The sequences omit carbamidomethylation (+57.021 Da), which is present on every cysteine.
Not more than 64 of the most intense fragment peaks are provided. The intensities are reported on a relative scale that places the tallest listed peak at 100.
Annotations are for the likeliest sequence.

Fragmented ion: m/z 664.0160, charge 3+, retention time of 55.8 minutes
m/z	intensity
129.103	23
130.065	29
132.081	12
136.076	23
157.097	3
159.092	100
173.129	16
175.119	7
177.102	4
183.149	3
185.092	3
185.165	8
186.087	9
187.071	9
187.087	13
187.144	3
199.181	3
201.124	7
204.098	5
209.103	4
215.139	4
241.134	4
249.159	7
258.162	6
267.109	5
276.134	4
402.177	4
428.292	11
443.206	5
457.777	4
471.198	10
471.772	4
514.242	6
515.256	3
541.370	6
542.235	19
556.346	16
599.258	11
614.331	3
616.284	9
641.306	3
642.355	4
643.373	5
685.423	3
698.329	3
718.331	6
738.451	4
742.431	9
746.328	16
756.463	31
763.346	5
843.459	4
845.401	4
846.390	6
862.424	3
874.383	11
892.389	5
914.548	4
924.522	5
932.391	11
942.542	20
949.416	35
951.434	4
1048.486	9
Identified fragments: 204.098 (y2 +QG) | 616.284 (y6) | 892.389 (y8 +FE) | 949.416 (y9 +G) | 1048.486 (y10 +V) | 201.124 (b2 +SL) | 428.292 (b4 +KV) | 541.370 (b5 +L) | 685.423 (b7 +SG) | 756.463 (b8 +A) | 942.542 (b9 +W) | 471.772 (b9(2+)) | 186.087 (y2-18) | 187.071 (y2-17) | 599.258 (y6-17) | 874.383 (y8-18) | 932.391 (y9-17) | 738.451 (b8-18) | 173.129 (a2) | 914.548 (a9) | 129.103 (internal-VG-28) | 157.097 (internal-VG) | 209.103 (internal-HA) | 267.109 (internal-EH) | 276.134 (internal-FQ) | 402.177 (internal-SGAW) | 471.198 (internal-GFEH) | 159.092 (imm(W))
Plausible peptides:
1. SLKVLSGAWVGFEHAGFQG | high
Modified residues: none; Monoisotopic mass: 1989.0108 Da; Precursor error: +7.7 ppm; Explained intensity: 58%; Backbone bonds with an ion: 10 of 18; Order not fixed by the main ion series: S1-L2, K3-V4, S6-G7, F12-E13, H14-F17, Q18-G19

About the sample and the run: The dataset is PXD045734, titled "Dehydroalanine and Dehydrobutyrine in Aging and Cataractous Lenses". The sample is from Homo sapiens. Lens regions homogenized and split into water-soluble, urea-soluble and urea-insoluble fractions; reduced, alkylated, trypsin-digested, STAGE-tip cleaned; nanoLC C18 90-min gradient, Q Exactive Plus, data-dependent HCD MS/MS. Recorded for this sample: material: lens fiber cells; extract: urea-insoluble fraction; lens region: outer nucleus. Protein cleavage by trypsin. Method used for fragmentation: HCD.